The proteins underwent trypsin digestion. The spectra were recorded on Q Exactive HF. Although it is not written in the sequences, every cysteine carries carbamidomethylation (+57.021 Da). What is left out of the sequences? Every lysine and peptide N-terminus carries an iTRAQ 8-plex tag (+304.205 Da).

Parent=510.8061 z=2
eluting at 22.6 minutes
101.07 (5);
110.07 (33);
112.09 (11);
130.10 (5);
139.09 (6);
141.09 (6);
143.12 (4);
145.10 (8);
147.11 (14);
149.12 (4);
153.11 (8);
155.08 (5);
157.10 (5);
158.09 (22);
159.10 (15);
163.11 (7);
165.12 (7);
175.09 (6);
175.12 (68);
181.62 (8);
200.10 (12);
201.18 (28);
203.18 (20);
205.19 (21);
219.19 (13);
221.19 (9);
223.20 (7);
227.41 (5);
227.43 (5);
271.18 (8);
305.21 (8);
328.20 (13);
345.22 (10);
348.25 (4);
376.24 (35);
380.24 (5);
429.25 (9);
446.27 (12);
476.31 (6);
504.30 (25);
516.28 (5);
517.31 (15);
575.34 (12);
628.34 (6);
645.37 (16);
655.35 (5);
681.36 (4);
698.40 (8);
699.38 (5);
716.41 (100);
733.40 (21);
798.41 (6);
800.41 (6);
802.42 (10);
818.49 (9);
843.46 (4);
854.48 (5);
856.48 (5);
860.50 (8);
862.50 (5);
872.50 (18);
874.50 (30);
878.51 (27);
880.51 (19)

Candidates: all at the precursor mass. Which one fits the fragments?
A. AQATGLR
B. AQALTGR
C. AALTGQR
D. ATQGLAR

Answer: A (AQATGLR).

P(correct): 99%
Marked peaks: 101.07 (imm. Q), 112.09 (imm. R-NH3), 158.09 (y1-NH3+), 175.12 (y1+), 271.18 (y2-NH3+), 305.21 (cleaved tag), 328.20 (y3-NH3+), 345.22 (y3+), 348.25 (a1+), 376.24 (b1+), 429.25 (y4-NH3+), 446.27 (y4+), 476.31 (a2+), 504.30 (b2+), 517.31 (y5+), 575.34 (b3+), 628.34 (y6-NH3+), 645.37 (y6+), 733.40 (b5+)